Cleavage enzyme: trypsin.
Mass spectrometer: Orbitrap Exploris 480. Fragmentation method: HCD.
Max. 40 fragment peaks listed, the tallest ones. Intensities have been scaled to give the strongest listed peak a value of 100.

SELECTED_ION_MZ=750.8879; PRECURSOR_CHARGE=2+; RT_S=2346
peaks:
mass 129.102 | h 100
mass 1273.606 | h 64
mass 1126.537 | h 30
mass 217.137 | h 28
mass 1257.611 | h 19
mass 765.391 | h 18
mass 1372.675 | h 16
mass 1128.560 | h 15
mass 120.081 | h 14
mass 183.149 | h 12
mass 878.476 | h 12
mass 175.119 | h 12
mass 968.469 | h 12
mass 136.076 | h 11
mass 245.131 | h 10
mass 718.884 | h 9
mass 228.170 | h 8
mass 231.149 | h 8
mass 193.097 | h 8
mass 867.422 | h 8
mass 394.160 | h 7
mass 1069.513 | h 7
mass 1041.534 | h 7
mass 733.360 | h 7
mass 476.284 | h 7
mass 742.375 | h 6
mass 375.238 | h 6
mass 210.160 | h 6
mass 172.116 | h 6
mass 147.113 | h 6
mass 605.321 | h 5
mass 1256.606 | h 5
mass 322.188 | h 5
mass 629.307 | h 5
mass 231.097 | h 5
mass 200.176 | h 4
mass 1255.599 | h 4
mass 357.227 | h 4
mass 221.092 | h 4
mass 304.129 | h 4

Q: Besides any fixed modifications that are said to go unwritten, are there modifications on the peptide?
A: No, none to report.

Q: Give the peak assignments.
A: 175.119 -> y1, 476.284 -> y4, 605.321 -> y5, 867.422 -> y7, 968.469 -> y8, 1069.513 -> y9, 1273.606 -> y11, 1372.675 -> y12, 228.170 -> b2, 375.238 -> b3, 1126.537 -> b10, 1255.599 -> y11-H2O, 210.160 -> b2-H2O, 357.227 -> b3-H2O, 200.176 -> a2, 742.375 -> precursor-NH3++, 231.097 -> int ET, 120.081 -> imm(F), 1256.606 -> y11-H2O isotope

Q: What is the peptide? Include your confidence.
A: KVFGTTDFETISR
Probability correct: 0.99

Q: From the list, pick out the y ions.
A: y1, y4, y5, y7, y8, y9, y11 and y12.

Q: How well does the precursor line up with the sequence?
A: We calculate m/z 750.8883, so the error is -0.5 ppm.

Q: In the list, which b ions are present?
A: b2, b3 and b10.

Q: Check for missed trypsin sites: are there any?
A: 1 skipped, after K1.